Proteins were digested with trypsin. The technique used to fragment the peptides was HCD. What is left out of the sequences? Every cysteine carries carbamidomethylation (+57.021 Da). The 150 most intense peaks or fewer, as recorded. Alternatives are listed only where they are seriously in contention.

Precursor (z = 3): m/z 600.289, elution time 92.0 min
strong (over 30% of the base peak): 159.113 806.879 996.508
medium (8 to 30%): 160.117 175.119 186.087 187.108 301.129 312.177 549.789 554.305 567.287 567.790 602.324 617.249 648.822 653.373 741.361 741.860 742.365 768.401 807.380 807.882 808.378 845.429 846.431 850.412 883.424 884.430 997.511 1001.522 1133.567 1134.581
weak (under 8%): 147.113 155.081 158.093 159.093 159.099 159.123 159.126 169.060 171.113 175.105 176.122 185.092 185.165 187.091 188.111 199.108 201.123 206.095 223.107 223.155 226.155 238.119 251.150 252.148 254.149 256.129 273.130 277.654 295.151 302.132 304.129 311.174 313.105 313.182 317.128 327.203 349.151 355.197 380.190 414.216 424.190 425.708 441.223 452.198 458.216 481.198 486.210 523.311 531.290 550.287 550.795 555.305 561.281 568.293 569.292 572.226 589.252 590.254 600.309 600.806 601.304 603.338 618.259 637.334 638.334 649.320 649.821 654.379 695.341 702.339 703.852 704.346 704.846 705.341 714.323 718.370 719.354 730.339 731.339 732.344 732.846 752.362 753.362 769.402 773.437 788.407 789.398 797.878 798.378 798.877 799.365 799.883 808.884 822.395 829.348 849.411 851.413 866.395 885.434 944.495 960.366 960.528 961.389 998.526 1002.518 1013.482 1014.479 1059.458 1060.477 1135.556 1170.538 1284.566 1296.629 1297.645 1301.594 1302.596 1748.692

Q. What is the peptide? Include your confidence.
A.
  SVMGQYHLDDVLEHR (prob. 0.99)

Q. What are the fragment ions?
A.
y1 175.119
y2 312.177
y3 441.223
y4 554.305
y4^2 277.654
y5 653.373
y6 768.401
y7 883.424
y8 996.508
y9 1133.567
y9^2 567.287
y10 1296.629
y10^2 648.822
y12^2 741.361
y13^2 806.879
b2 187.108
y1-NH3 158.093
y2-NH3 295.151
y3-NH3 424.190
y7-NH3 866.395
y12-NH3^2 732.846
y13-H2O^2 797.878
a2 159.113
int. GQ 186.087
int. HL-CO 223.155
int. HL 251.150
int. YH 301.129
int. MGQ 317.128
int. GQY 349.151
int. LEH 380.190
int. YHL 414.216
int. GQYH 486.210
a2 M+1 160.117
y1 M+1 176.122
int. GQ M+1 187.091
b2 M+1 188.111
int. YH M+1 302.132
y2 M+1 313.182
y4 M+1 555.305
y9^2 M+1 567.790
y9^2 M+2 568.293
y10^2 M+1 649.320
y10^2 M+2 649.821
y5 M+1 654.379
y12^2 M+1 741.860
y12^2 M+2 742.365
y6 M+1 769.402
y13^2 M+1 807.380
y13^2 M+2 807.882
y13^2 M+3 808.378
y7 M+1 884.430
y7 M+2 885.434
y8 M+1 997.511
Another precursor seems to contribute: TPGVGWAAGIDR [z=2] - b2 199.108, b3 256.129, b4 355.197, y5 531.290, y6 602.324, y7 788.407, y8 845.429, y9 944.495